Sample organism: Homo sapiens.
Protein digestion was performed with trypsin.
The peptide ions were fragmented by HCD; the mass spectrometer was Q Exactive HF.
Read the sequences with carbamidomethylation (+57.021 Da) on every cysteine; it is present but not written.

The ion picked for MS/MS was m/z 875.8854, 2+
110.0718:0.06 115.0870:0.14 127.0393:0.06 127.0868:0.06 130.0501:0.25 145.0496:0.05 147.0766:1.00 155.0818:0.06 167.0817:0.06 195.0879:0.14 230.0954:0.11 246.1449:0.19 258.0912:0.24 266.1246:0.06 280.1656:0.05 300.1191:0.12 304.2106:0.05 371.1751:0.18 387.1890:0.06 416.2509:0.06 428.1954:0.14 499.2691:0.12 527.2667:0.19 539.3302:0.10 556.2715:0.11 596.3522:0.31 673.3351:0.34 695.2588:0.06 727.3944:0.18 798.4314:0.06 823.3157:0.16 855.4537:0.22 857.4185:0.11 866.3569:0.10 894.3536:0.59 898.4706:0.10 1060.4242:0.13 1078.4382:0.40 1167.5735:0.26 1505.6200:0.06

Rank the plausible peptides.
HQGPCDQAPSPCLGVQ 99%

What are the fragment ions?
110.0718 -> imm(H); 127.0868 -> internal GP-28; 130.0501 -> y1-17; 147.0766 -> y1; 155.0818 -> internal GP; 230.0954 -> internal PC-28; 246.1449 -> y2; 258.0912 -> internal PC; 266.1246 -> b2; 371.1751 -> internal PCL; 416.2509 -> y4; 428.1954 -> internal PCLG; 527.2667 -> internal PCLGV; 673.3351 -> y6; 695.2588 -> b6; 823.3157 -> b7; 857.4185 -> y8; 866.3569 -> a8; 894.3536 -> b8; 1060.4242 -> b10-18; 1078.4382 -> b10; 1505.6200 -> b14

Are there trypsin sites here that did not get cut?
None present.

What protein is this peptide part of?
Agrin (AGRN, O00468), residues 457 to 472.

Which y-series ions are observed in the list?
y1, y2, y4, y6 and y8.

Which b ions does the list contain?
b2, b6, b7, b8, b10 and b14.